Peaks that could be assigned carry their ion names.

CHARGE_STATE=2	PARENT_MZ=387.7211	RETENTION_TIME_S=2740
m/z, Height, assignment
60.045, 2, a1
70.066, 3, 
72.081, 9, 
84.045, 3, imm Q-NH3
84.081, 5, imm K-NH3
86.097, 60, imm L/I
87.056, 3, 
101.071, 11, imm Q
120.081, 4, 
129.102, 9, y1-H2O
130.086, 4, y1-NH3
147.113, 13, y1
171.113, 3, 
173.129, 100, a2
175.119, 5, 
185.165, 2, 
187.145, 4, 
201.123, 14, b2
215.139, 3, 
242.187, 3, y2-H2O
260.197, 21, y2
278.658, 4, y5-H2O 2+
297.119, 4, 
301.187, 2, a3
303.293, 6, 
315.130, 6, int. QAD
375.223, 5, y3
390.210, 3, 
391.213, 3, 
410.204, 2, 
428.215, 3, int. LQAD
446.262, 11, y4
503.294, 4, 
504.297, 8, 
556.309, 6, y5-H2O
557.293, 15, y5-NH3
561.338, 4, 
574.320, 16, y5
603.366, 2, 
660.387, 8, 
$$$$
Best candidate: SLQADLK
Confidence in the match: very strong, 99%
Runners-up: none close
Mods: none
Theoretical neutral mass: 773.4283 Da
Precursor mass error: -0.9 ppm
Bond coverage: 5 of 6
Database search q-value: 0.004
Neutral mass: 773.428 Da
Cleavage: one end was not made by the enzyme
Order not shown by the fragments: S1-L2

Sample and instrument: Origin (species): Mus musculus. Experimental condition: strain: TSGFP trophoblast stem cell line; material: trophoblast stem cells; genotype: Tbl1x-3xFlag overexpression; treatment: PD0325901; dose: 3 µM; extract: anti-FLAG co-immunoprecipitation of nuclear extract, on-bead digest; method: Q Exactive HF. Enzyme used for proteolysis: trypsin. The fragments were produced by HCD.